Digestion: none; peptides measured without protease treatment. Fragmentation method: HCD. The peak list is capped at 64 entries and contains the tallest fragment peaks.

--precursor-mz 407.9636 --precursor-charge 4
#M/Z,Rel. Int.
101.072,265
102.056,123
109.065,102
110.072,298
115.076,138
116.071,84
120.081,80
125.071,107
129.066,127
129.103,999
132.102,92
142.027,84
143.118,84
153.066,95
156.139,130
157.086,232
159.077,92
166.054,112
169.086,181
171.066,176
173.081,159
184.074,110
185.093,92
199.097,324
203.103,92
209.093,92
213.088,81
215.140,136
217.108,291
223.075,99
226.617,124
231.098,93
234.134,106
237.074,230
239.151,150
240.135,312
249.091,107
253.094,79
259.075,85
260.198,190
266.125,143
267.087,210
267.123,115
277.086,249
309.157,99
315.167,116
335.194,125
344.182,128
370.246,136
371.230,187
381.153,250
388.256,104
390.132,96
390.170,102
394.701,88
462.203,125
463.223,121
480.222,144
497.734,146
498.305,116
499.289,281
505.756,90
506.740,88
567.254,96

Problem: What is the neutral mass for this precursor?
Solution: With 1.00728 as the proton mass, (m/z − 1.00728) × 4 = 1627.825 Da.

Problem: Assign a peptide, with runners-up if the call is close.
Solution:
#1 GAHDVSKTESTQQKI | 0.99

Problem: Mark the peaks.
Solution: a2 at 101.072, imm(E) at 102.056, imm(H) at 110.072, b2 at 129.066, y1 at 132.102, y2 at 260.198, b3 at 266.125, y3-H2O at 370.246, y3-NH3 at 371.230, b4 at 381.153, y3 at 388.256, b9^2 at 463.223, b5 at 480.222, b10-H2O^2 at 497.734, y4-H2O at 498.305, y4-NH3 at 499.289, b10^2 at 506.740, b6 at 567.254

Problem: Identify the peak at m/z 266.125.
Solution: The peak at m/z 266.125 belongs to b3, i.e. the first 3 residues (GAH), charge 1+.

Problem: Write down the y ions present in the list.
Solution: y1, y2 and y3.

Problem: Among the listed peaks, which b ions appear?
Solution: b2, b3, b4, b5, b6, b9 and b10.